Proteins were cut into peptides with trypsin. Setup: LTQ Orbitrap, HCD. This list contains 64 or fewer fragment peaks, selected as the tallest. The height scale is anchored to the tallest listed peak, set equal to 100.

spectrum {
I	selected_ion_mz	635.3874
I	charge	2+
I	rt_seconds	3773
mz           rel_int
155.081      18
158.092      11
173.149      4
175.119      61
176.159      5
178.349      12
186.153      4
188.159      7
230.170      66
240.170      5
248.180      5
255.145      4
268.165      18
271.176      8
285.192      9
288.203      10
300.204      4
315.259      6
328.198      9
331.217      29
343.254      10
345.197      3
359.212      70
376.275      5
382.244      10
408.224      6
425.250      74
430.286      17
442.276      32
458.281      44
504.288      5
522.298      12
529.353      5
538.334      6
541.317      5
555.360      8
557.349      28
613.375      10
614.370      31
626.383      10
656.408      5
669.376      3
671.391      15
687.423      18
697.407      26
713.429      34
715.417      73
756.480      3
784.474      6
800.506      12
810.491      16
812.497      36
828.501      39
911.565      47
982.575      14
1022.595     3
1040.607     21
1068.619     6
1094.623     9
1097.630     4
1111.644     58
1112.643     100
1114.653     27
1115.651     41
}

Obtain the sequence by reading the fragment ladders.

A neutral mass of 1268.760 Da follows from the precursor at m/z 635.3874 with charge 2+.

y ladder, starting at 19.018 for water plus a proton, read from the C-terminus:
y1 175.119: +156.101 = R
y2 288.203: +113.084 = L/I
y4 442.276: +154.073 = a gap that could be G + P
y5 555.360: +113.084 = L/I
y6 656.408: +101.048 = T
y7 713.429: +57.021 = G
y8 812.497: +99.068 = V
y9 911.565: +99.068 = V
How far from the last y ion to MH+? 358.20 = E with the terminal +229.16

Beginning at a proton (1.007), read the b ions from the N-terminus:
b1 359.212: +358.205 = E with the terminal +229.16
b2 458.281: +99.069 = V
b3 557.349: +99.068 = V
b4 614.370: +57.021 = G
b5 715.417: +101.047 = T
b6 828.501: +113.084 = L/I
b8 982.575: +154.074 = a gap that could be G + P
The whole peptide (MH+ - H2O) lies 269.18 above the last b ion, matching a gap that could be L/I + R

Reading, N- to C-terminus: [TMT6plex]-EVVGTL[154.074 Da]LR (unresolved stretches are given as masses). I and L are not distinguished.

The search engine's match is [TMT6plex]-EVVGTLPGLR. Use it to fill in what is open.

The gap of 154.074 is PG, calculated 154.074.
Whole peptide: calculated 1268.766 Da, measured 1268.760.

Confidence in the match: 0.99
Ions assigned:
155.081 int PG
158.092 y1-NH3
175.119 y1
230.170 whole tag
268.165 int LPG
271.176 y2-NH3
288.203 y2
328.198 y3-NH3
331.217 a1
359.212 b1
425.250 y4-NH3
430.286 a2
442.276 y4
458.281 b2
529.353 a3
538.334 y5-NH3
555.360 y5
557.349 b3
614.370 b4
626.383 p-H2O++
656.408 y6
687.423 a5
697.407 b5-H2O
713.429 y7
715.417 b5
800.506 a6
810.491 b6-H2O
812.497 y8
828.501 b6
911.565 y9
982.575 b8